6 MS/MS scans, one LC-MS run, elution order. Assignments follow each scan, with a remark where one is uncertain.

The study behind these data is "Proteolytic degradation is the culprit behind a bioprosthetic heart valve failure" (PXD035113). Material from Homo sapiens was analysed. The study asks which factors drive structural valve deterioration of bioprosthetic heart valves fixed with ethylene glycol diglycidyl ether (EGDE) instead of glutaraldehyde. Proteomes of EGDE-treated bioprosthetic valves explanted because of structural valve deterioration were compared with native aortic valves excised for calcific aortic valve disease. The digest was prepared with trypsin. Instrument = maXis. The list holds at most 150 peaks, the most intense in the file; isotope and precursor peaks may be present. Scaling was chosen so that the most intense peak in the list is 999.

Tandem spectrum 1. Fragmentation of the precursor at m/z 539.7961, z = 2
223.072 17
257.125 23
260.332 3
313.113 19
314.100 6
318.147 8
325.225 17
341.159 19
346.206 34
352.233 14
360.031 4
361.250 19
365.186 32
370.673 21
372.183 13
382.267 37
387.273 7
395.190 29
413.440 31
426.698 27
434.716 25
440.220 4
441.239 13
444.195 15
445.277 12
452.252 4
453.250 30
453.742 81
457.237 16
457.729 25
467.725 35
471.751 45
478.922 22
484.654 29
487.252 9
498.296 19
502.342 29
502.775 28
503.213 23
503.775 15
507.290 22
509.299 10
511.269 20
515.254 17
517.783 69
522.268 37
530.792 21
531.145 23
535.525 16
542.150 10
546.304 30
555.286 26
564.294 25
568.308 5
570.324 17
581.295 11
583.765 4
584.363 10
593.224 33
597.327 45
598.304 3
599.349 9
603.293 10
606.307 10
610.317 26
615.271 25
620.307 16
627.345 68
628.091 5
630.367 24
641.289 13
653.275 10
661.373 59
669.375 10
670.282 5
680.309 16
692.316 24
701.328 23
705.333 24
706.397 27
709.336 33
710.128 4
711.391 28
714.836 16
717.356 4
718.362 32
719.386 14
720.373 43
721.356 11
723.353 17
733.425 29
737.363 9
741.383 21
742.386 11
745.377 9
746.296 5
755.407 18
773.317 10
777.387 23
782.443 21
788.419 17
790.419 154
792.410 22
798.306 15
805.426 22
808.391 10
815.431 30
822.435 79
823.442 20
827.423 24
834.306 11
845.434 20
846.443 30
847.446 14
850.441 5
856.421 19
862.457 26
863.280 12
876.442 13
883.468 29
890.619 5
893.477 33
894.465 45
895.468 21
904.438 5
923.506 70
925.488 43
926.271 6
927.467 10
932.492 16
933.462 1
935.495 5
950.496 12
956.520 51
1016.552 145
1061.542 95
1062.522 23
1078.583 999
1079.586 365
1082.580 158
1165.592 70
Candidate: K[Carbamidomethyl]ALQEYAAK (35%)
Fragment ions: b3-H2O = 352.23, y4 = 452.25, b4 = 498.30, p-H2O^2 = 530.79, y5 = 581.30, a5 = 599.35, b5-NH3 = 610.32, b5 = 627.35, y6-NH3 = 692.32, b6 = 790.42, y7-NH3 = 805.43, y7 = 822.44, y7+i = 823.44, y8-NH3 = 876.44, y8 = 893.48, b8 = 932.49

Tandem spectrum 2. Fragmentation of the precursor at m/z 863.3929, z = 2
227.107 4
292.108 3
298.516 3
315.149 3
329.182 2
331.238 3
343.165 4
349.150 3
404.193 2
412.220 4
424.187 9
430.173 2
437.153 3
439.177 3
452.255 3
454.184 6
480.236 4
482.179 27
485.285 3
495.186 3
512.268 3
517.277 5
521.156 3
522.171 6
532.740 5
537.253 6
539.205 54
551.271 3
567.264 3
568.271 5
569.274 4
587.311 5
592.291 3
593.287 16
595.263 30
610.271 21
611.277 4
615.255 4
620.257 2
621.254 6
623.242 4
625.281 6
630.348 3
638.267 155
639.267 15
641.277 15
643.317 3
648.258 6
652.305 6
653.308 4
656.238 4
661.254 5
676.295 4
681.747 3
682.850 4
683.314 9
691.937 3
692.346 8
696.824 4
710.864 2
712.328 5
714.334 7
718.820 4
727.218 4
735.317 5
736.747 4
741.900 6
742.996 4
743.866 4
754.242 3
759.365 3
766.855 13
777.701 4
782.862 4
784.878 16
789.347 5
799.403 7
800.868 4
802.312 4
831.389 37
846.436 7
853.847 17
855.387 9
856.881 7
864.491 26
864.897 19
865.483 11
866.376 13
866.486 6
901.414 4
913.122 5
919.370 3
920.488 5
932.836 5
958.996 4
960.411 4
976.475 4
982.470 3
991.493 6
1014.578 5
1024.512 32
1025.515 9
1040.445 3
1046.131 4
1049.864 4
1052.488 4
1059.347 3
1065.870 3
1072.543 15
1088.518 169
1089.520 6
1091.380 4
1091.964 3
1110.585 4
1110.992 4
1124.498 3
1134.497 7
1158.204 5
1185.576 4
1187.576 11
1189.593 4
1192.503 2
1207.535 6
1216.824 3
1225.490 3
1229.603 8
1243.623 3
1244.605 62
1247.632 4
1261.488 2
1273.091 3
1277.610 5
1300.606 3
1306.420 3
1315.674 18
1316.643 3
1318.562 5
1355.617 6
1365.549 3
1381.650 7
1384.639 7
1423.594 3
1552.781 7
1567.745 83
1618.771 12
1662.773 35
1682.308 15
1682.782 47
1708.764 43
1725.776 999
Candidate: [Carbamyl]-DWHGVP[Oxidation]GQVDAAMAGR (30%); [Carbamyl]-DWHGVPGQVDAAM[Oxidation]AGR (10%)
Fragment ions (best match): a3 = 454.18, int WHGV = 480.24, b3 = 482.18, b4 = 539.21, a5 = 610.27, a5+i = 611.28, b5-H2O = 620.26, b5 = 638.27, b5+i = 639.27, y9-NH3 = 901.41, b8-NH3 = 919.37, y11 = 1088.52, y11+i = 1089.52, y12 = 1187.58, y13 = 1244.61, b13 = 1423.59, y15 = 1567.75, p = 1725.78

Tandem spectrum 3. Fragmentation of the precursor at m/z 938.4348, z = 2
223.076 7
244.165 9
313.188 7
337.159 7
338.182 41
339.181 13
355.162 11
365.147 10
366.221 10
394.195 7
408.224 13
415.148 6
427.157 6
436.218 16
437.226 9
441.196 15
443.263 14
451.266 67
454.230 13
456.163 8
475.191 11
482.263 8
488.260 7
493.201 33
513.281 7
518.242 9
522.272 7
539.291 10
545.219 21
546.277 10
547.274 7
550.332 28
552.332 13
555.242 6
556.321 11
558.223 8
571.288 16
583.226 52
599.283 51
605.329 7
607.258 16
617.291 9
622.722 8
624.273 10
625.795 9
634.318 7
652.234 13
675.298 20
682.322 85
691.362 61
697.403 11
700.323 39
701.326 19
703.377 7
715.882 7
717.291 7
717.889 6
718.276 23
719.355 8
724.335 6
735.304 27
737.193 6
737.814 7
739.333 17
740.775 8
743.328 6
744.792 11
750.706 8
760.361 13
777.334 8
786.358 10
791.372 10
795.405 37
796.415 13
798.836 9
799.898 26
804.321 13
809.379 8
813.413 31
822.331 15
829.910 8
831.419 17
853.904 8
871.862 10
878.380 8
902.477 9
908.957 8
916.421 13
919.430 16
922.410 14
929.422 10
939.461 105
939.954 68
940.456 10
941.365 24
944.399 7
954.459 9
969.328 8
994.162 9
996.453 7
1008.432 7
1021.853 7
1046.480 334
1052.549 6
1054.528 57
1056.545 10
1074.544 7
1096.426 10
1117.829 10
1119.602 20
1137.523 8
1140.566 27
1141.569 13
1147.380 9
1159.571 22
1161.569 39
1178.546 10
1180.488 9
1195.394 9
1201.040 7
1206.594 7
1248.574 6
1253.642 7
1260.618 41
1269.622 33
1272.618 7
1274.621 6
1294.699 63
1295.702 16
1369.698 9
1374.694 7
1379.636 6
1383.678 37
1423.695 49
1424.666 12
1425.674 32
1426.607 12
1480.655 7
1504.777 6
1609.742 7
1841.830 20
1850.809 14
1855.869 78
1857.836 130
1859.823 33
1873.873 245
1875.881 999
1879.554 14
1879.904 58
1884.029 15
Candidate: YNSQNQSNN[Deamidated]QFVLYR (35%); YNSQNQSN[Deamidated]NQFVLYR (30%); YNSQNQSNNQ[Deamidated]FVLYR (20%)
Fragment ions (best match): y2 = 338.18, b3 = 365.15, y3 = 451.27, b4-H2O = 475.19, b4 = 493.20, y4 = 550.33, y9^2 = 571.29, b5 = 607.26, y5 = 697.40, b6-H2O = 717.29, b6-NH3 = 718.28, b6 = 735.30, y13-NH3^2 = 791.37, b7-H2O = 804.32, b7 = 822.33, p-H2O^2 = 929.42, y8 = 1054.53, y10 = 1269.62, y11 = 1383.68

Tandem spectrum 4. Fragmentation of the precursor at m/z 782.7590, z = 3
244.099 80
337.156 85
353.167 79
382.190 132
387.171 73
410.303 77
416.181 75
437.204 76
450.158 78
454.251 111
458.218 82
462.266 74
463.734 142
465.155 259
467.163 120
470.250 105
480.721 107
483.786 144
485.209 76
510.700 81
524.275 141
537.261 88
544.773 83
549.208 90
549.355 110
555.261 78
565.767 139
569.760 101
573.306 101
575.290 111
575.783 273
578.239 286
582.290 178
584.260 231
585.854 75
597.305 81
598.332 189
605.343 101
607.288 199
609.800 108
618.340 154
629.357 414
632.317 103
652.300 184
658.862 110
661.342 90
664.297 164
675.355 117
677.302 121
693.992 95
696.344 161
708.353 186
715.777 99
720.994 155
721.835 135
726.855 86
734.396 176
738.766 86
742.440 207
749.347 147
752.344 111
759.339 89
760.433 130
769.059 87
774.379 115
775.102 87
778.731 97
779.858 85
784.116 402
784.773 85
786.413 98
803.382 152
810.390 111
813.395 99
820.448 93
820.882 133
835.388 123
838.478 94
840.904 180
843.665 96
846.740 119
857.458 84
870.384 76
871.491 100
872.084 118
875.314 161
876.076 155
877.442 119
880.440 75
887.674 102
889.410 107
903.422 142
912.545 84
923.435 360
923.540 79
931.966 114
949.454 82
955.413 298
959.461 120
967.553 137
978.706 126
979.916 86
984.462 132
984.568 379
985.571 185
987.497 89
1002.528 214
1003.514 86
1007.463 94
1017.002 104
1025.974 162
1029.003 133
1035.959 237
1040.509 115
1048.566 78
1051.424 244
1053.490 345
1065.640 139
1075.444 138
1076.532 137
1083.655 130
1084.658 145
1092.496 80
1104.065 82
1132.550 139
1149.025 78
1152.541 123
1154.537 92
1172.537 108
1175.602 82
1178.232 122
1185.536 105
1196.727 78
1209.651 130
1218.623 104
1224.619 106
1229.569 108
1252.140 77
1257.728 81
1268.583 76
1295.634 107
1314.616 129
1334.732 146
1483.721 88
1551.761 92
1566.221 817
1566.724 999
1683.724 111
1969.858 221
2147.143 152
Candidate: KVTFNGLN[Deamidated]QM[Oxidation]IVIELGTNPLK (30%); KVTFNGLNQM[Oxidation]IVIELGTNPLK picked at isotope +1 (15%); KVTFNGLNQ[Deamidated]M[Oxidation]IVIELGTNPLK (15%)
Fragment ions (best match): y9-H2O^2 = 483.79, b5-NH3 = 573.31, b10^2 = 575.78, y6 = 629.36, b11^2 = 632.32, y7 = 742.44, b7 = 760.43, b8-H2O = 857.46, y8 = 871.49, y9-NH3 = 967.55, y9 = 984.57, y9+i = 985.57, b9 = 1003.51, y10-H2O = 1065.64, y10 = 1083.66, y10+i = 1084.66, b10-H2O = 1132.55, y11 = 1196.73

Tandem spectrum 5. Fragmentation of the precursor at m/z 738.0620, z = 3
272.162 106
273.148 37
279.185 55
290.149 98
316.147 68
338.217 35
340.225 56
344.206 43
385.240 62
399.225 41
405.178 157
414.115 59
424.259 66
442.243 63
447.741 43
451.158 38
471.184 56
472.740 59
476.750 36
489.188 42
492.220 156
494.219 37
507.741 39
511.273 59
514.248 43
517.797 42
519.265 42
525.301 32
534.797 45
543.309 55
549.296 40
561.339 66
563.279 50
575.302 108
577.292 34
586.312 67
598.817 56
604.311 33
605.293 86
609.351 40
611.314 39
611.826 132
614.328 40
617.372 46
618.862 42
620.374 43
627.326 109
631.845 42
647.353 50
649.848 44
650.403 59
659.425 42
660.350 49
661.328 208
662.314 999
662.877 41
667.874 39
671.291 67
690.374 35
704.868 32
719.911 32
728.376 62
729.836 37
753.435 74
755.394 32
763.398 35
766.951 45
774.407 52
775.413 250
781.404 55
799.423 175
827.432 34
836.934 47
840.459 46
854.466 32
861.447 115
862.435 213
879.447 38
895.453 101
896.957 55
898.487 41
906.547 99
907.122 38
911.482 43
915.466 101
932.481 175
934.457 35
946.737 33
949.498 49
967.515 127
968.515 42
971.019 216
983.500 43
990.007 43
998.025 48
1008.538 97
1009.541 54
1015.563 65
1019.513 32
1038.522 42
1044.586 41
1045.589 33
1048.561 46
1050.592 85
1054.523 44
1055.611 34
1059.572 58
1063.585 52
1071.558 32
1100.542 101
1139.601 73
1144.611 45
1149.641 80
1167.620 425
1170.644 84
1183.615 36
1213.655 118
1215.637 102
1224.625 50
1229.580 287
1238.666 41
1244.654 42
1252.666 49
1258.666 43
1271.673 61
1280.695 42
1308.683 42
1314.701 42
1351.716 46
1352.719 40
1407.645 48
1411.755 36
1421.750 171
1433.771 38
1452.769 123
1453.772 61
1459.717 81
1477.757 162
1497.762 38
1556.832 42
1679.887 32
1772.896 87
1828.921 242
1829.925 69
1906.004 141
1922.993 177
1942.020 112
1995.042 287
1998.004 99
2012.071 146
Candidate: SLALGTFAHTPALASLGLSNN[Deamidated]R (75%); SLALGTFAHTPALASLGLSN[Deamidated]NR (20%)
Fragment ions (best match): b3 = 272.16, y2 = 290.15, b4 = 385.24, b5-H2O = 424.26, b6-H2O = 525.30, b6 = 543.31, b12-H2O^2 = 575.30, y12-NH3^2 = 598.82, y5 = 604.31, b13-H2O^2 = 631.85, y6 = 661.33, b7 = 690.37, y7 = 774.41, y8 = 861.45, b9 = 898.49, y9-NH3 = 915.47, y9 = 932.48, y19^2 = 971.02, y20-NH3^2 = 998.03, b12 = 1167.62, y12 = 1213.66, b13 = 1280.70, y13 = 1314.70, b14 = 1351.72, b14+i = 1352.72, y14-H2O = 1433.77, b20-NH3 = 1906.00, y19-H2O = 1922.99, y20-NH3 = 1995.04, y20 = 2012.07

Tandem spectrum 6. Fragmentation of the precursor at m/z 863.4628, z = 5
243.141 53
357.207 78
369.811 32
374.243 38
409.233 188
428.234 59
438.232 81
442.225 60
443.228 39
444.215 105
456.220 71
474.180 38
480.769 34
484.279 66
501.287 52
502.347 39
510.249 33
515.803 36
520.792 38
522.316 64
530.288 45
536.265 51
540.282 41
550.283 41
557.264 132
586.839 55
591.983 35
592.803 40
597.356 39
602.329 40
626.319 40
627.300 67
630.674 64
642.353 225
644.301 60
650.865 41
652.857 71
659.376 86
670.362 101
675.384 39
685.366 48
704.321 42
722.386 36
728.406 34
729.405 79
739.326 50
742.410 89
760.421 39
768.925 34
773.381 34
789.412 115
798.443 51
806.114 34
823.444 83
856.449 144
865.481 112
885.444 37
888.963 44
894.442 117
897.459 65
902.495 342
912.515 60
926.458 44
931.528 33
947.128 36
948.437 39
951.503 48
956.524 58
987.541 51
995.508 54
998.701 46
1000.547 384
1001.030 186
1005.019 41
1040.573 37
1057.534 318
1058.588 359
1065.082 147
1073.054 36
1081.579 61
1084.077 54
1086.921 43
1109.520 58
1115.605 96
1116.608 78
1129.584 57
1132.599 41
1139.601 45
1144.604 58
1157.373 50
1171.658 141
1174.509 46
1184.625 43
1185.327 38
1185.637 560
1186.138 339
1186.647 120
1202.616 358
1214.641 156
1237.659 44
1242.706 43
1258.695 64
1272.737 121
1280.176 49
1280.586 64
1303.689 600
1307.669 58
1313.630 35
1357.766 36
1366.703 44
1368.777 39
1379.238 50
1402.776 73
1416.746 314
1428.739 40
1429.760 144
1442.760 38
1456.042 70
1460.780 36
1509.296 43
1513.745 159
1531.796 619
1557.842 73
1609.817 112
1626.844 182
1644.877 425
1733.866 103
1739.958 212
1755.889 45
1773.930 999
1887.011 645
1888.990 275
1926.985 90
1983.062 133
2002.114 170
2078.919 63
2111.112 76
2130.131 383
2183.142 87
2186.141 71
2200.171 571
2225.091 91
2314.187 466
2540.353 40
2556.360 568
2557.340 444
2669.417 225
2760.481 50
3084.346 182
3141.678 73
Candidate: LFLKDN[Deamidated]GLVGIEEQSLWGLAELLELDLTSNQLTHLPHR (90%)
Fragment ions: b3 = 374.24, y3 = 409.23, int SNQL = 443.23, int EEQS = 474.18, b9^2 = 501.29, b4 = 502.35, b10-H2O^2 = 520.79, y4 = 522.32, y15^3 = 591.98, y5-NH3 = 642.35, b12^2 = 650.87, y5 = 659.38, y6-H2O = 742.41, y6 = 760.42, b7 = 789.41, b8 = 902.50, y17^2 = 1000.55, b18^2 = 1001.03, b10-H2O = 1040.57, b10 = 1058.59, y18^2 = 1065.08, b20-H2O^2 = 1084.08, y9 = 1115.61, y9+i = 1116.61, b11 = 1171.66, y10-H2O = 1184.63, y21^2 = 1185.64, y21^2+i = 1186.14, y21^2+2i = 1186.65, y10 = 1202.62, y11 = 1303.69, y12 = 1416.75, b13 = 1429.76, y25^2 = 1442.76, y13 = 1531.80, b14 = 1557.84, b15-H2O = 1626.84, b15 = 1644.88, y15-H2O = 1755.89, y15 = 1773.93, y16 = 1887.01, b17-NH3 = 1926.99, y17-NH3 = 1983.06, y18-H2O = 2111.11, y19-NH3 = 2183.14, y19 = 2200.17, b21 = 2314.19, b23 = 2540.35, y22 = 2556.36, b24 = 2669.42